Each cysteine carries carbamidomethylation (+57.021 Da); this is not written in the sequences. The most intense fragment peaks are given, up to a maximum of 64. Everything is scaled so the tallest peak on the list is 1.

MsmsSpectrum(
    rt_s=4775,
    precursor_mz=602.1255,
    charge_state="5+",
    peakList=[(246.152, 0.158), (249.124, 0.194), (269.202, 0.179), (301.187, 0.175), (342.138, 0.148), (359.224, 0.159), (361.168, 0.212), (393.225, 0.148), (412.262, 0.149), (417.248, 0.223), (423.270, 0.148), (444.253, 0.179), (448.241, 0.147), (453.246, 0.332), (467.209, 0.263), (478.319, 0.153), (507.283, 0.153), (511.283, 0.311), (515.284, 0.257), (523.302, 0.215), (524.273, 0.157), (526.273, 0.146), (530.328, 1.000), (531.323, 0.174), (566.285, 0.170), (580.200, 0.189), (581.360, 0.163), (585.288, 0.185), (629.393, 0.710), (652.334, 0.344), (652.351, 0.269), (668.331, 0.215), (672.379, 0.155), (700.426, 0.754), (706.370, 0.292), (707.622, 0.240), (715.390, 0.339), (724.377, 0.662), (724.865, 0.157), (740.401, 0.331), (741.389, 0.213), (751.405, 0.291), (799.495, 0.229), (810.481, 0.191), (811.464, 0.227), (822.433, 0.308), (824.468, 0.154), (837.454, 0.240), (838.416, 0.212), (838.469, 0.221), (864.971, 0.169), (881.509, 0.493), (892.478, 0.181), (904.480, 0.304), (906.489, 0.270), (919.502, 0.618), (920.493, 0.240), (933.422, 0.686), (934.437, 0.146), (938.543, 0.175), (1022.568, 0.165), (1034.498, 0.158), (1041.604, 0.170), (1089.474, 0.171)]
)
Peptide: LLSHCLLVTLAAHLPAEFTPAVHASLD(-h2o)K (very low) or LLSHCLLVTLAAHLPAEFTPAVHAS(-h2o)LDK (very low)
The peaks do not settle the modification site.
Observed mass: 3005.591 Da
Peak identities (top candidate):
444.253 → y4
515.284 → y5
652.334 → y6
706.370 → b6-H2O
715.390 → b13++
724.377 → b6
751.405 → y7
811.464 → b15-H2O++
822.433 → y8
837.454 → b7
919.502 → y9
920.493 → b17++

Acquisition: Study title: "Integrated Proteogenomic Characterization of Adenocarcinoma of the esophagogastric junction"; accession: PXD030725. The biological source of the sample is Homo sapiens. Conditions of this sample: material: esophagogastric junction tissue. Cleaved with trypsin. Note that the instrument was autoflex.